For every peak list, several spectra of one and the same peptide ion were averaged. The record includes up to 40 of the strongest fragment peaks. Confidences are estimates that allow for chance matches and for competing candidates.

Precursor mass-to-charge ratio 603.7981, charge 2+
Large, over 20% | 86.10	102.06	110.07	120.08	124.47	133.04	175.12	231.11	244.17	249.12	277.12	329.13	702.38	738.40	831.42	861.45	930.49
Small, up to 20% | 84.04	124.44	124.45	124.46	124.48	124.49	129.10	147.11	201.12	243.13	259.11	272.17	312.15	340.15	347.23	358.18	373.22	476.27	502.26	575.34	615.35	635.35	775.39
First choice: EFVESLETPR, fairly high, 90%
Monoisotopic mass: 1205.5928 Da
Share of listed intensity explained: 53%
Bond coverage: 8 of 9
Residues whose order the peaks leave open: E1-F2
Assignments:
- 86.10: immonium L/I
- 249.12: a2
- 702.38: y6
- 831.42: y7
- 277.12: b2
- 102.06: a1
- 930.49: y8
- 120.08: immonium F
- 175.12: y1
- 373.22: y3
- 201.12: int(SL)
- 84.04: immonium E-H2O
- 259.11: b2-H2O
- 272.17: y2
- 502.26: y4
- 615.35: y5
- 358.18: b3-H2O
- 243.13: int(LE)

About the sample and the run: Origin (species): Escherichia coli. MS/MS fragmentation: HCD.